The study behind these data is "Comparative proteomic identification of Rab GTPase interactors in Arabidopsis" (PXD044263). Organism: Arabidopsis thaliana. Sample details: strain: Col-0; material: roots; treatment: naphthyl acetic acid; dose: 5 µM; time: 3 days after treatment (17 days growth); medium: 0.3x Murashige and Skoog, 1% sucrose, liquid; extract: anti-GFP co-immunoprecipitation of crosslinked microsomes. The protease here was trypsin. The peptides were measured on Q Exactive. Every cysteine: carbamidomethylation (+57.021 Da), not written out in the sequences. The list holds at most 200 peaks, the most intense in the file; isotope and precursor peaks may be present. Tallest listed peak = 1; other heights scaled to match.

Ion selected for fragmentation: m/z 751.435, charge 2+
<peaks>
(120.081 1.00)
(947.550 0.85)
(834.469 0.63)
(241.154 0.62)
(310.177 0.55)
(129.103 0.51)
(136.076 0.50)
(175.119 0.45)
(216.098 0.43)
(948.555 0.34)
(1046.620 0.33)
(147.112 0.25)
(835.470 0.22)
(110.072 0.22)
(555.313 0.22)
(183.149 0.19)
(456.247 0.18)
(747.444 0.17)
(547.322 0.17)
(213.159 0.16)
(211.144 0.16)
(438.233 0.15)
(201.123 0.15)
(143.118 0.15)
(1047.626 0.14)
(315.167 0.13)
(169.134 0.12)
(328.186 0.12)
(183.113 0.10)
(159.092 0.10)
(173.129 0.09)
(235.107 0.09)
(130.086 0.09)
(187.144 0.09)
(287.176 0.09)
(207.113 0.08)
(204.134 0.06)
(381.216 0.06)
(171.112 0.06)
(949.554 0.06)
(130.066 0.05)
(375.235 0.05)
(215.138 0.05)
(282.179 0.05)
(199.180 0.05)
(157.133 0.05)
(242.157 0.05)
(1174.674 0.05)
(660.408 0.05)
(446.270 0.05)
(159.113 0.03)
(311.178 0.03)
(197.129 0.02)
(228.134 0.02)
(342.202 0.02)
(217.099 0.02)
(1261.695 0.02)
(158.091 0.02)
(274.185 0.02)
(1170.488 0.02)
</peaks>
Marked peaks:
| m/z | ion |
|---|---|
| 947.550 | y9 |
| 834.469 | y8 |
| 241.154 | b2 |
| 310.177 | b3-H2O |
| 175.119 | y1 |
| 216.098 | internal SQ |
| 948.555 | y9 isotope |
| 1046.620 | y10 |
| 835.470 | y8 isotope |
| 555.313 | b5 |
| 456.247 | b4 |
| 747.444 | y7 |
| 547.322 | y5 |
| 213.159 | a2 |
| 438.233 | b4-H2O |
| 201.123 | internal IS |
| 1047.626 | y10 isotope |
| 315.167 | internal VSQ |
| 328.186 | b3 |
| 183.113 | internal IS-H2O |
| 173.129 | internal IS-CO |
| 187.144 | internal LT-CO |
| 949.554 | y9 2nd isotope |
| 375.235 | y3 |
| 215.138 | internal LT |
| 242.157 | b2 isotope |
| 1174.674 | y11 |
| 660.408 | y6 |
| 446.270 | y4 |
| 311.178 | b3-H2O isotope |
| 197.129 | internal LT-H2O |
| 228.134 | internal QV |
| 217.099 | internal SQ isotope |
| 158.091 | y1-NH3 |
Call: [+27.9949]-LVSQVISSLTASLR - 85%
Modified residues: formylation on the N-terminus
Chemical formula: C65H116N18O22
Calculated mass: 1500.8512 Da
Bond coverage: 11 of 13
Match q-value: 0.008
Precursor neutral mass: 1500.855 Da